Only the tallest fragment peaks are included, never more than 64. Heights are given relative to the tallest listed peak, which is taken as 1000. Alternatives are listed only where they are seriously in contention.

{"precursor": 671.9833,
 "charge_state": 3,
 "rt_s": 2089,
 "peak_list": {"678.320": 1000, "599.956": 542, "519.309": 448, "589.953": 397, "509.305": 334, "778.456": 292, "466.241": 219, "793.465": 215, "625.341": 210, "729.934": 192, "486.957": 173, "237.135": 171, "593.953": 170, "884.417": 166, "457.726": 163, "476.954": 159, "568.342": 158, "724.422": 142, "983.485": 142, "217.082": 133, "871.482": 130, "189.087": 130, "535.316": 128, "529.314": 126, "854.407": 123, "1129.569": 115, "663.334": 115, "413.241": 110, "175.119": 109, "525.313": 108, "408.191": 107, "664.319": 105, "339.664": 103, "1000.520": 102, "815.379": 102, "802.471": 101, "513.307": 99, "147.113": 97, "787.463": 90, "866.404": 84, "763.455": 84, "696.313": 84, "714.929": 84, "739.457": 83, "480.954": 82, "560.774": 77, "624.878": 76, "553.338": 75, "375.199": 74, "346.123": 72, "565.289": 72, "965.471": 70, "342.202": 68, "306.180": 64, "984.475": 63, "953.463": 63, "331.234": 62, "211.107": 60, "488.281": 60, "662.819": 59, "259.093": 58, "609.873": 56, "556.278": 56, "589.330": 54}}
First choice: SC[+57.0215]VRAYFSDLHETLC[+57.0215]R, probability 90%
Mods: carbamidomethylation on C2 and carbamidomethylation on C15
Molecular formula: C85H132N26O27S2
Mass error: +4.2 ppm
Organism: Mus musculus
Observed mass: 2012.928 Da
Peak annotations: 175.119 = y1, 678.320 = y5, 339.664 = y5^2, 815.379 = y6, 408.191 = y6^2, 884.417 = b7, 866.404 = b7-18

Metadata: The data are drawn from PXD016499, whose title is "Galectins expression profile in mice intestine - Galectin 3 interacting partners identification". organism=Mus musculus. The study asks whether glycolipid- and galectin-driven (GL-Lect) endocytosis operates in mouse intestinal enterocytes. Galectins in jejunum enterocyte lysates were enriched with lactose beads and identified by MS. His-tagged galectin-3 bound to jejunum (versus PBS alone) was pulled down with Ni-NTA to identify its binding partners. Sample conditions: strain: C57BL/6; material: jejunum enterocytes. Protein digestion was performed with trypsin. Fragmentation technique: HCD.